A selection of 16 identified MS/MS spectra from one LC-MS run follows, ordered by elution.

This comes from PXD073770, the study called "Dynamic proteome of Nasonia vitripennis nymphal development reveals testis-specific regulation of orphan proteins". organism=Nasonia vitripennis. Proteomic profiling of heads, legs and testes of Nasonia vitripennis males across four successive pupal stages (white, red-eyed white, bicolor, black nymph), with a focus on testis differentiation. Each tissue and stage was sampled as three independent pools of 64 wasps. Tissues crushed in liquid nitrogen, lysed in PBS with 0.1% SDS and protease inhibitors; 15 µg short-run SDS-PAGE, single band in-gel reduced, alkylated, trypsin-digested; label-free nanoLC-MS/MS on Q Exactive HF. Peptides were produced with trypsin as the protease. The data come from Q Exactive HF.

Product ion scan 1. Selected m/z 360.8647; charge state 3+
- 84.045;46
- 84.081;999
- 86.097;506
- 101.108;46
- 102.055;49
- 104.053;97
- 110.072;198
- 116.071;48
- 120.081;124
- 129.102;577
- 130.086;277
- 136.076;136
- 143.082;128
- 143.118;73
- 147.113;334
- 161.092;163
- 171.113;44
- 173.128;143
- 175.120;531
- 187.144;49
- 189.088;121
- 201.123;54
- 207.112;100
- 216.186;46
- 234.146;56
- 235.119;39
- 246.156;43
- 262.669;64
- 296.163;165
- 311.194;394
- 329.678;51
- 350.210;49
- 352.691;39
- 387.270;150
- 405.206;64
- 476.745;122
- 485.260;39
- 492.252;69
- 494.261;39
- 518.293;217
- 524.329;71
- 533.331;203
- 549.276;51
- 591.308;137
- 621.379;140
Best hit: KDSEPHVLR (secure, 99%)
Modifications: none | Bonds covered: 5 of 8 | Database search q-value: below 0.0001 | Species: Nasonia vitripennis
Interpreted peaks: 175.120 y1, 387.270 y3, 524.329 y4, 262.669 y4²⁺, 621.379 y5, 311.194 y5²⁺, 476.745 y8²⁺, 101.108 a1, 84.045 E-H2O immonium, 84.081 K-NH3 immonium, 86.097 L/I immonium, 102.055 E immonium, 110.072 H immonium

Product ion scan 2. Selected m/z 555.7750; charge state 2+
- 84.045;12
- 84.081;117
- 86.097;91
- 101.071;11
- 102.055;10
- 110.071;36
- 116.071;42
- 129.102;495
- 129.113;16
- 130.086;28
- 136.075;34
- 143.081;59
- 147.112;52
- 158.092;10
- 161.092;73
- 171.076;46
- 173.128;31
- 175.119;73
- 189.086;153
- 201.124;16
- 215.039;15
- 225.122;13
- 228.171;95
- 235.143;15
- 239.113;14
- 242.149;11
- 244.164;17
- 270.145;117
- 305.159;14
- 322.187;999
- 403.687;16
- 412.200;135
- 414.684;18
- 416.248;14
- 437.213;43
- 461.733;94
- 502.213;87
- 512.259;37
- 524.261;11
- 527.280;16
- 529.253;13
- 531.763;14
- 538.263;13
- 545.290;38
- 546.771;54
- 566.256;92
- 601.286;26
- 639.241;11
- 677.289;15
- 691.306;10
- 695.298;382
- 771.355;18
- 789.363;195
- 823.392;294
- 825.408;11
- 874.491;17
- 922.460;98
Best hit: STVKEEDFR (secure, 99%)
Modifications: none | Bonds covered: 8 of 8 | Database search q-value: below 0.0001 | Species: Nasonia vitripennis
Interpreted peaks: 175.119 y1, 322.187 y2, 437.213 y3, 566.256 y4, 695.298 y5, 823.392 y6, 412.200 y6²⁺, 922.460 y7, 461.733 y7²⁺, 512.259 y8²⁺, 189.086 b2, 416.248 b4, 545.290 b5, 789.363 b7, 158.092 y1-NH3, 305.159 y2-NH3, 677.289 y5-H2O, 403.687 y6-NH3²⁺, 171.076 b2-H2O, 270.145 b3-H2O, 527.280 b5-H2O, 771.355 b7-H2O, 161.092 a2, 546.771 precursor-H2O²⁺, 173.128 TV-CO internal, 201.124 TV internal, 228.171 VK internal, 502.213 KEED internal, 84.045 E-H2O immonium, 84.081 K-NH3 immonium, 102.055 E immonium, 129.113 R immonium

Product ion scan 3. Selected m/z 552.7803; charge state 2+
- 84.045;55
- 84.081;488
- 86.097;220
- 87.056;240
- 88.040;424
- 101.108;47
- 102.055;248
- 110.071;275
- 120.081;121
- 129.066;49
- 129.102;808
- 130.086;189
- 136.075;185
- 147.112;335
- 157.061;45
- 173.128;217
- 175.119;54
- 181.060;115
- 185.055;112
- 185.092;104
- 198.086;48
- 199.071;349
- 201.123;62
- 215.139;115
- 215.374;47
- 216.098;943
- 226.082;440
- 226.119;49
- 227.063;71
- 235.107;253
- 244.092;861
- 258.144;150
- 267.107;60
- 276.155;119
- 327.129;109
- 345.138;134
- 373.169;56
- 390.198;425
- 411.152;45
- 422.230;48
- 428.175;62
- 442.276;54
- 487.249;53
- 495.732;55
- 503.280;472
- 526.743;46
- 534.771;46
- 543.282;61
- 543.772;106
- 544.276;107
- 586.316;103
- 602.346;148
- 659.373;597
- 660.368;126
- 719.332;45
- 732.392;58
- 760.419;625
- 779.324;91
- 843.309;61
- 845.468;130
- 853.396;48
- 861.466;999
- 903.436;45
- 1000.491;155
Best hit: NETTGVINEK (secure, 99%)
Modifications: none | Bonds covered: 8 of 9 | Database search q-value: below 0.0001 | Species: Nasonia vitripennis
Interpreted peaks: 147.112 y1, 276.155 y2, 390.198 y3, 503.280 y4, 602.346 y5, 659.373 y6, 760.419 y7, 861.466 y8, 244.092 b2, 345.138 b3, 129.102 y1-H2O, 130.086 y1-NH3, 258.144 y2-H2O, 373.169 y3-NH3, 422.230 y8-H2O²⁺, 487.249 y9-NH3²⁺, 226.082 b2-H2O, 227.063 b2-NH3, 327.129 b3-H2O, 428.175 b4-H2O, 87.056 a1, 216.098 a2, 543.772 precursor-H2O²⁺, 84.045 E-H2O immonium, 84.081 K-NH3 immonium, 86.097 L/I immonium, 101.108 K immonium, 102.055 E immonium, 544.276 precursor-H2O²⁺ iso1

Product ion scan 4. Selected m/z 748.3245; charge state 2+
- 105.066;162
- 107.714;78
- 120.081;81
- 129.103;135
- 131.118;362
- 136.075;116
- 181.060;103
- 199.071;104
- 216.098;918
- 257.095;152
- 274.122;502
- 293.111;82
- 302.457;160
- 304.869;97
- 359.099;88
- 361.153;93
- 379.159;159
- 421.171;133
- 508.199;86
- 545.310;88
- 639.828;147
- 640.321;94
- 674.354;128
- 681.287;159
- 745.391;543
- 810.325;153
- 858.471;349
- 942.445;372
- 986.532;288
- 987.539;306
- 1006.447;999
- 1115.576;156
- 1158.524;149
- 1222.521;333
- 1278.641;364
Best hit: IC(cam)SEPVEGDTNM(ox)K (probable, 90%)
Modifications: carbamidomethylation on C2 and oxidation on M12 | Bonds covered: 5 of 12 | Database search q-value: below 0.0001 | Species: Nasonia vitripennis
Interpreted peaks: 681.287 y6, 810.325 y7, 1006.447 y9, 1222.521 y11, 274.122 b2, 361.153 b3, 129.103 y1-H2O, 942.445 y9-CH4SO, 1158.524 y11-CH4SO
Probably mixed in: SQYEQLAEQNRK (2+, m/z 747.37): 216.098 b2, 379.159 b3, 508.199 b4, 545.310 y4, 674.354 y5, 745.391 y6, 858.471 y7, 986.532 y8, 1115.576 y9, 1278.641 y10

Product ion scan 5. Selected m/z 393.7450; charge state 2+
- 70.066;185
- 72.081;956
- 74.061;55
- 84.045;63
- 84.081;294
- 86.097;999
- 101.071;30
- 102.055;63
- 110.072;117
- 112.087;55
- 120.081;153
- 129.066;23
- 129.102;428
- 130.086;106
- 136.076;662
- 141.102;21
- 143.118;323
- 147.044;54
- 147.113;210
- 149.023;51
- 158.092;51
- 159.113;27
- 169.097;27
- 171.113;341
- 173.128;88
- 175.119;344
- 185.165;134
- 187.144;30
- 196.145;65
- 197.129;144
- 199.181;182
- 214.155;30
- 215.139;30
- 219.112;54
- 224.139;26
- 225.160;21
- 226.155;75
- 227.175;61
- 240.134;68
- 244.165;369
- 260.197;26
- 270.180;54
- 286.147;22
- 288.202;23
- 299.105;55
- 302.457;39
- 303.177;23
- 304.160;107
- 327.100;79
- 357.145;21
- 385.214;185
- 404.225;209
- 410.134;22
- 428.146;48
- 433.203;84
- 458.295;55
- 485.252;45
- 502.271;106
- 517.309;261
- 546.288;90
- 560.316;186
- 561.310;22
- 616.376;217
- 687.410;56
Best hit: VAVLTQR (secure, 99%)
Modifications: none | Bonds covered: 6 of 6 | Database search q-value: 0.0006
Interpreted peaks: 175.119 y1, 303.177 y2, 404.225 y3, 517.309 y4, 616.376 y5, 687.410 y6, 171.113 b2, 270.180 b3, 158.092 y1-NH3, 286.147 y2-NH3, 143.118 a2, 187.144 LT-CO internal, 197.129 LT-H2O internal, 215.139 LT internal, 72.081 V immonium, 74.061 T immonium, 84.045 Q-NH3 immonium, 86.097 L/I immonium, 101.071 Q immonium, 112.087 R-NH3 immonium

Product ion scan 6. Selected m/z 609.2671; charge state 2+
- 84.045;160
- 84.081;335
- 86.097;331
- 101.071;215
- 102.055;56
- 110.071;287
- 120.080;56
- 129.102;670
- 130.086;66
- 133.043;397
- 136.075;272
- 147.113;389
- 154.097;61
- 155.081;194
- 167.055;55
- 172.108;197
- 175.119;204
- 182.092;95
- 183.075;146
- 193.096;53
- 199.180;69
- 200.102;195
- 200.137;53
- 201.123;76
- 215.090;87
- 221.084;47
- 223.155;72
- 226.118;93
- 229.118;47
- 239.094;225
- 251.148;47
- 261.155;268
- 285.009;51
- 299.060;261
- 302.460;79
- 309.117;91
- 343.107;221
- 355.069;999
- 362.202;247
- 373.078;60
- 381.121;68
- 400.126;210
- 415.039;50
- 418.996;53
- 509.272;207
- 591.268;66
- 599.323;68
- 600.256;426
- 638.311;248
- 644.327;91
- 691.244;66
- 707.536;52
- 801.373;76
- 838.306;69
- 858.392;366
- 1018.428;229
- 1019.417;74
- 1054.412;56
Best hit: QAC(cam)GYEFTNK (secure, 99%)
Modifications: carbamidomethylation on C3 | Bonds covered: 8 of 9 | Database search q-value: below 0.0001 | Species: Nasonia vitripennis
Interpreted peaks: 147.113 y1, 261.155 y2, 362.202 y3, 509.272 y4, 638.311 y5, 801.373 y6, 858.392 y7, 1018.428 y8, 200.102 b2, 129.102 y1-H2O, 130.086 y1-NH3, 182.092 b2-H2O, 183.075 b2-NH3, 343.107 b3-NH3, 400.126 b4-NH3, 691.244 b6-H2O, 838.306 b7-H2O, 101.071 a1, 172.108 a2, 600.256 precursor-H2O²⁺, 381.121 C(cam)GY internal, 84.045 E-H2O immonium, 84.081 K-NH3 immonium, 102.055 E immonium, 120.080 F immonium, 133.043 C(cam) immonium, 136.075 Y immonium

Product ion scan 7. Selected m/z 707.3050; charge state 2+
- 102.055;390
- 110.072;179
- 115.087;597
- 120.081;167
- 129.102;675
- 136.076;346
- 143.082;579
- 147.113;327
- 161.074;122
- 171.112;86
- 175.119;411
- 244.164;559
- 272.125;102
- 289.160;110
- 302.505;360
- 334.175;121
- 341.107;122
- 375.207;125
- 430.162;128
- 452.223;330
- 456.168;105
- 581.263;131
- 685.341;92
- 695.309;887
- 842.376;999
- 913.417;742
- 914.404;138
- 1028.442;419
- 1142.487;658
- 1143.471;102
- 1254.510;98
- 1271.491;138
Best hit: AAENDAFNEYNR (secure, 99%)
Modifications: none | Bonds covered: 10 of 11 | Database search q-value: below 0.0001
Interpreted peaks: 175.119 y1, 289.160 y2, 452.223 y3, 581.263 y4, 695.309 y5, 842.376 y6, 913.417 y7, 1028.442 y8, 1142.487 y9, 143.082 b2, 272.125 b3, 1254.510 y10-NH3, 115.087 a2, 102.055 E immonium, 120.081 F immonium, 136.076 Y immonium

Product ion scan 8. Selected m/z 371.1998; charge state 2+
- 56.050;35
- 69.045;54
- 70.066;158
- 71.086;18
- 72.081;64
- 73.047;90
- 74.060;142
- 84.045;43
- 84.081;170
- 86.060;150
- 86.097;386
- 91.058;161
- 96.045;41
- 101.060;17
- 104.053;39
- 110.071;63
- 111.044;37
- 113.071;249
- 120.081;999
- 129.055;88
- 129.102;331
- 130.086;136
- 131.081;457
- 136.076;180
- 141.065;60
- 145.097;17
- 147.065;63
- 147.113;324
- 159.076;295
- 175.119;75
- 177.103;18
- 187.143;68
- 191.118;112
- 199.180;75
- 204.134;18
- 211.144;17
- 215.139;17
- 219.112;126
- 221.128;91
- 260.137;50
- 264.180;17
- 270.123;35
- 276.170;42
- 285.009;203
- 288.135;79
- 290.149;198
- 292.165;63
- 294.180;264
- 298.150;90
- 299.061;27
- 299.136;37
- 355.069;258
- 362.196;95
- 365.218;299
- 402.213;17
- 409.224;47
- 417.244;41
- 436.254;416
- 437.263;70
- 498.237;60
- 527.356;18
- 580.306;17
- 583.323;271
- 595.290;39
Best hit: GTFAAFK (secure, 99%)
Modifications: none | Bonds covered: 5 of 6 | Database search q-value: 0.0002 | Species: Nasonia vitripennis
Interpreted peaks: 147.113 y1, 294.180 y2, 365.218 y3, 436.254 y4, 583.323 y5, 292.165 y5²⁺, 159.076 b2, 595.290 b6, 129.102 y1-H2O, 130.086 y1-NH3, 276.170 y2-H2O, 141.065 b2-H2O, 288.135 b3-H2O, 131.081 a2, 362.196 precursor-H2O²⁺, 191.118 FA-CO internal, 219.112 FA internal, 290.149 FAA internal, 74.060 T immonium, 84.081 K-NH3 immonium, 120.081 F immonium

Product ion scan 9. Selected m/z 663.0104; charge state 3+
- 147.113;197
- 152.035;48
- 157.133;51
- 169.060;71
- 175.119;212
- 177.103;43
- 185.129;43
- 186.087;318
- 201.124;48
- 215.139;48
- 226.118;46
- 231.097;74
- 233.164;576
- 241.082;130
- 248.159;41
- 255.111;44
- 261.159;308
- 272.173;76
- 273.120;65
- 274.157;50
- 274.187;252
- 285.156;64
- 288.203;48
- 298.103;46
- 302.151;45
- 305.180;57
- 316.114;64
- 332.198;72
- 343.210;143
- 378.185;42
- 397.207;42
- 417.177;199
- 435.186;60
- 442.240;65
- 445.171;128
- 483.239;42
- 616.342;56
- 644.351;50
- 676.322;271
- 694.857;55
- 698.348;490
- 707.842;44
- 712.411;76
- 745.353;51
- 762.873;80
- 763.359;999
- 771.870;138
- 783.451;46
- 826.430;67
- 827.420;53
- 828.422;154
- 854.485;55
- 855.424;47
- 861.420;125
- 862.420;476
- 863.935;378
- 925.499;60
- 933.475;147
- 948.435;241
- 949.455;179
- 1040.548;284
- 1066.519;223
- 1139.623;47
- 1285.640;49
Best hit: FLAIQETENKELEHGTK (secure, 99%)
Modifications: none | Bonds covered: 9 of 16 | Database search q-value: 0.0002 | Species: Nasonia vitripennis
Interpreted peaks: 147.113 y1, 248.159 y2, 305.180 y3, 442.240 y4, 1285.640 y11, 707.842 y12²⁺, 771.870 y13²⁺, 828.422 y14²⁺, 863.935 y15²⁺, 261.159 b2, 332.198 b3, 762.873 y13-H2O²⁺, 763.359 y13-NH3²⁺, 855.424 y15-NH3²⁺, 861.420 b15-H2O²⁺, 233.164 a2
Probably mixed in: EEGFVSGTEDVR (2+, m/z 662.80): 175.119 y1, 274.187 y2, 316.114 b3, 676.322 y6, 862.420 y8, 1066.519 y10

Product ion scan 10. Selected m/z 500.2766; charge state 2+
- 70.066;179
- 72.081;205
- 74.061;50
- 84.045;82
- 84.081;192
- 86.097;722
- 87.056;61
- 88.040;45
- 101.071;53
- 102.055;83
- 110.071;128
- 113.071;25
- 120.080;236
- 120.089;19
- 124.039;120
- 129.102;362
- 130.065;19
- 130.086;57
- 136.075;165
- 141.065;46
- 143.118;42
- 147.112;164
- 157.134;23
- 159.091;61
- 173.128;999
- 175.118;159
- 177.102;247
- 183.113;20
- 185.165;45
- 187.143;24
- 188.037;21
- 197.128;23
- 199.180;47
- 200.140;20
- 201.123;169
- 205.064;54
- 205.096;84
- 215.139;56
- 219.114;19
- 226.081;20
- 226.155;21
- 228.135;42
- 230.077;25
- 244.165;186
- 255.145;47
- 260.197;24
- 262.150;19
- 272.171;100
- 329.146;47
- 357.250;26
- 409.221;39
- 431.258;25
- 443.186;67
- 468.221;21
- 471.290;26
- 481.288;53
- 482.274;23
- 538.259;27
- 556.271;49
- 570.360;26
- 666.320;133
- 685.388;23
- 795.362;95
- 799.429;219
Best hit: SINDVNLPK (secure, 99%)
Modifications: none | Bonds covered: 7 of 8 | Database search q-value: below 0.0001 | Species: Nasonia vitripennis
Interpreted peaks: 147.112 y1, 244.165 y2, 357.250 y3, 471.290 y4, 570.360 y5, 685.388 y6, 799.429 y7, 201.123 b2, 129.102 y1-H2O, 130.086 y1-NH3, 226.155 y2-H2O, 183.113 b2-H2O, 173.128 a2, 200.140 IN-CO internal, 228.135 IN internal, 230.077 ND internal, 329.146 NDV internal, 443.186 NDVN internal, 70.066 P immonium, 72.081 V immonium, 84.081 K-NH3 immonium, 86.097 L/I immonium, 87.056 N immonium, 88.040 D immonium

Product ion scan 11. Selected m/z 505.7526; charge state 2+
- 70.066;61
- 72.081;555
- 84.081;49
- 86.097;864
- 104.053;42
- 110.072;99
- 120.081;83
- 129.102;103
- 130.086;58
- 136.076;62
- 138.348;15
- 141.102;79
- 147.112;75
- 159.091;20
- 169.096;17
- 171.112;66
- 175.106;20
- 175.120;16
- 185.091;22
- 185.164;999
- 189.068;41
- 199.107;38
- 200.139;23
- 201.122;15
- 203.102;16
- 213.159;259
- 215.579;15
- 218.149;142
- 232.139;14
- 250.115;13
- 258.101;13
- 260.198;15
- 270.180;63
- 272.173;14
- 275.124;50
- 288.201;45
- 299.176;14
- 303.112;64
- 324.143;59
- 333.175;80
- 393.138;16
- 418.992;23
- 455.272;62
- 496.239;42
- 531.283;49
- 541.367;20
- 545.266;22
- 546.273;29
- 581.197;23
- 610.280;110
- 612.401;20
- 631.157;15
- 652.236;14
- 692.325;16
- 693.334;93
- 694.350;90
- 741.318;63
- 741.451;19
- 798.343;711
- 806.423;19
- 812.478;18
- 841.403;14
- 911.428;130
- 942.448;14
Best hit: VLGMNYDAK (secure, 99%)
Modifications: none | Bonds covered: 8 of 8 | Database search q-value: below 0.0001 | Species: Nasonia vitripennis
Interpreted peaks: 147.112 y1, 218.149 y2, 333.175 y3, 496.239 y4, 610.280 y5, 741.318 y6, 798.343 y7, 911.428 y8, 213.159 b2, 270.180 b3, 129.102 y1-H2O, 130.086 y1-NH3, 200.139 y2-H2O, 201.122 y2-NH3, 185.164 a2, 171.112 LG internal, 189.068 GM internal, 303.112 GMN internal, 393.138 NYD internal, 72.081 V immonium, 84.081 K-NH3 immonium, 86.097 L/I immonium, 104.053 M immonium, 136.076 Y immonium

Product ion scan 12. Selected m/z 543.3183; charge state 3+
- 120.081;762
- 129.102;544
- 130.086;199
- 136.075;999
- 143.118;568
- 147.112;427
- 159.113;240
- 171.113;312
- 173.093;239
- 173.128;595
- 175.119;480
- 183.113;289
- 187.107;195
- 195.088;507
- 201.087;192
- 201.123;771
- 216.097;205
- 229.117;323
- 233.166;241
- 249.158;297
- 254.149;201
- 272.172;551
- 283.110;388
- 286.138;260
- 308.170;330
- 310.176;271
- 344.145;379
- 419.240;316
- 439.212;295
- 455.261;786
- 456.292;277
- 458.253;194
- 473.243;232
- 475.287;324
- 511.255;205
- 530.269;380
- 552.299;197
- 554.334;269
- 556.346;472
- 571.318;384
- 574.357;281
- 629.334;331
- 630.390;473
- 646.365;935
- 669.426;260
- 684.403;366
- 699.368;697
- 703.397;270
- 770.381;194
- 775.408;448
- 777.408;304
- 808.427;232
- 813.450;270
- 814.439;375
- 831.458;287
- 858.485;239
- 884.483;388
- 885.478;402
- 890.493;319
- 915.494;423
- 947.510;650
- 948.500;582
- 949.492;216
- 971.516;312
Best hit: KLVSQLQQEVSQLK (probable, 90%)
Modifications: none | Bonds covered: 7 of 13 | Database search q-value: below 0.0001
Interpreted peaks: 147.112 y1, 475.287 y4, 574.357 y5, 703.397 y6, 831.458 y7, 556.346 b5, 669.426 b6, 129.102 y1-H2O, 130.086 y1-NH3, 813.450 y7-H2O, 814.439 y7-NH3

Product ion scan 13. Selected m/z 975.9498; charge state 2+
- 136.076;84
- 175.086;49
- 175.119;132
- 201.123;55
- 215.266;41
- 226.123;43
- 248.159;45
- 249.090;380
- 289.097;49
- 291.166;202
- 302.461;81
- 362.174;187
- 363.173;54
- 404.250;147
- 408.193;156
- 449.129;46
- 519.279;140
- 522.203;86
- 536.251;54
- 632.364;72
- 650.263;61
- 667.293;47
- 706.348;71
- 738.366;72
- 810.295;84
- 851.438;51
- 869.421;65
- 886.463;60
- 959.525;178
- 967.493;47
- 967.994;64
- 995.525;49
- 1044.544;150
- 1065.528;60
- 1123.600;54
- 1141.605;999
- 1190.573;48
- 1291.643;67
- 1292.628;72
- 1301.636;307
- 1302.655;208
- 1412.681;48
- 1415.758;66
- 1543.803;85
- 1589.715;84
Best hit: TM(ox)IC(cam)QC(cam)PPDTVIDISGK (secure, 99%)
Modifications: oxidation on M2, carbamidomethylation on C4 and carbamidomethylation on C6 | Bonds covered: 10 of 16 | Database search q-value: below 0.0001 | Species: Nasonia vitripennis
Interpreted peaks: 291.166 y3, 404.250 y4, 519.279 y5, 632.364 y6, 1044.544 y10, 1141.605 y11, 1301.636 y12, 1589.715 y14, 249.090 b2, 362.174 b3, 522.203 b4, 650.263 b5, 810.295 b6, 1123.600 y11-H2O, 1412.681 y13-NH3, 706.348 y13-H2O²⁺, 201.123 TV internal, 289.097 C(cam)Q internal, 449.129 C(cam)QC(cam) internal

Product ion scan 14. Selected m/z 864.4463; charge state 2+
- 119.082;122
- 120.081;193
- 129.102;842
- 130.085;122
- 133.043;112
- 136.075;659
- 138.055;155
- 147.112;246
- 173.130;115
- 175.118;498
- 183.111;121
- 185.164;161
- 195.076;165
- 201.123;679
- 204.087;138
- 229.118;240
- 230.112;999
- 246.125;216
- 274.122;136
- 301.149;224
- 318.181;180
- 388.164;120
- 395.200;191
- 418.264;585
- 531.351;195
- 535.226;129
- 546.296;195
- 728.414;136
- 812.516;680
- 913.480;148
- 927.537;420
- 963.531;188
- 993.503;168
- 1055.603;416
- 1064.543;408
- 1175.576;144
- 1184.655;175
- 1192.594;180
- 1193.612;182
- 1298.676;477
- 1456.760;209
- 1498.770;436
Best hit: TQAENEQDPLAISALK (secure, 99%)
Modifications: none | Bonds covered: 10 of 15 | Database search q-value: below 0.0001 | Species: Nasonia vitripennis
Interpreted peaks: 147.112 y1, 418.264 y4, 531.351 y5, 812.516 y8, 927.537 y9, 1055.603 y10, 1184.655 y11, 1298.676 y12, 1498.770 y14, 230.112 b2, 301.149 b3, 129.102 y1-H2O, 130.085 y1-NH3, 183.111 IS-H2O internal, 201.123 IS internal

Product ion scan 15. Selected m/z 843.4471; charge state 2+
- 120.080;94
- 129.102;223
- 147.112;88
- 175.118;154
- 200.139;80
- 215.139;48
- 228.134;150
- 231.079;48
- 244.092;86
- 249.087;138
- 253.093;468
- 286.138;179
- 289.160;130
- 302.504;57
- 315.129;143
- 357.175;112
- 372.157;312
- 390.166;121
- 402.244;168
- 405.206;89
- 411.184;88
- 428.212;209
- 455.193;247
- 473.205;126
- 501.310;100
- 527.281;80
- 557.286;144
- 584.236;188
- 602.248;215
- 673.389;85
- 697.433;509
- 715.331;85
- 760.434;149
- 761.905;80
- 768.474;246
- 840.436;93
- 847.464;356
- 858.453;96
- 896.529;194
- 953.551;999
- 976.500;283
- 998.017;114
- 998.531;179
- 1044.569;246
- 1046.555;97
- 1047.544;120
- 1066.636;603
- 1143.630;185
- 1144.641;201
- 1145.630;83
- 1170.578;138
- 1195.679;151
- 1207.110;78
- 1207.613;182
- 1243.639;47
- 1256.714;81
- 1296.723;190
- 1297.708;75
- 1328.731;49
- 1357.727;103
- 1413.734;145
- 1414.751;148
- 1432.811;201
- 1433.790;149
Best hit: EIM(ox)TEIGQAPVVLNR (secure, 99%)
Modifications: oxidation on M3 | Bonds covered: 11 of 14 | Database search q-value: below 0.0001 | Species: Nasonia vitripennis
Interpreted peaks: 175.118 y1, 289.160 y2, 402.244 y3, 501.310 y4, 697.433 y6, 768.474 y7, 896.529 y8, 953.551 y9, 1066.636 y10, 1195.679 y11, 1296.723 y12, 390.166 b3, 372.157 b3-H2O, 473.205 b4-H2O, 602.248 b5-H2O, 715.331 b6-H2O, 215.139 a2, 428.212 EIGQ internal

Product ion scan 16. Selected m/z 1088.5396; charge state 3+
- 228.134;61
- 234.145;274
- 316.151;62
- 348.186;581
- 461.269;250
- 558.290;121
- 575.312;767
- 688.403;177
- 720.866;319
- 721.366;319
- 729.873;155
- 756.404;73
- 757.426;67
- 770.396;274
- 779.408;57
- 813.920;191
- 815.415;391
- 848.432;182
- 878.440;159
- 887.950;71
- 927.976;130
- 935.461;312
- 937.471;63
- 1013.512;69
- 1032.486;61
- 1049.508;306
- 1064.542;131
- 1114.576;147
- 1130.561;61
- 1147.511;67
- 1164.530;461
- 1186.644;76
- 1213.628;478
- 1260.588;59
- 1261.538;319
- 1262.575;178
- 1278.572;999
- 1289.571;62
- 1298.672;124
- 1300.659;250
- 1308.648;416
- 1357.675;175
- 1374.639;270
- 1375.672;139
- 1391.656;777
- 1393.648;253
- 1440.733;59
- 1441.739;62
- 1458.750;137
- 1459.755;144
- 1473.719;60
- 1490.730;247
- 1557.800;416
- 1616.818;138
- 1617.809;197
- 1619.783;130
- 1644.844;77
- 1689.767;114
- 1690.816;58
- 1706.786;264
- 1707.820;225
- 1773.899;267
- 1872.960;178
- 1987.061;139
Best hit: AVNTC(cam)IRPTTVSGTVSEVLNDNSC(cam)INLNSK (secure, 99%)
Modifications: carbamidomethylation on C5 and carbamidomethylation on C24 | Bonds covered: 21 of 29 | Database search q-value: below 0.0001 | Species: Nasonia vitripennis
Interpreted peaks: 234.145 y2, 348.186 y3, 461.269 y4, 575.312 y5, 688.403 y6, 848.432 y7, 935.461 y8, 1049.508 y9, 1164.530 y10, 1278.572 y11, 1391.656 y12, 1490.730 y13, 1619.783 y14, 1706.786 y15, 815.415 b7, 1013.512 b9, 1114.576 b10, 1213.628 b11, 1300.659 b12, 1357.675 b13, 1458.750 b14, 729.873 b14²⁺, 1557.800 b15, 779.408 b15²⁺, 1644.844 b16, 1773.899 b17, 1872.960 b18, 558.290 y5-NH3, 1032.486 y9-NH3, 1147.511 y10-NH3, 1260.588 y11-H2O, 1261.538 y11-NH3, 1374.639 y12-NH3, 1473.719 y13-NH3, 1689.767 y15-NH3, 1440.733 b14-H2O, 1441.739 b14-NH3, 720.866 b14-H2O²⁺, 721.366 b14-NH3²⁺, 770.396 b15-H2O²⁺, 813.920 b16-H2O²⁺, 878.440 b17-H2O²⁺, 927.976 b18-H2O²⁺, 1393.648 b26-NH3²⁺, 228.134 LN internal, 316.151 VSE internal, 1459.755 b14 iso1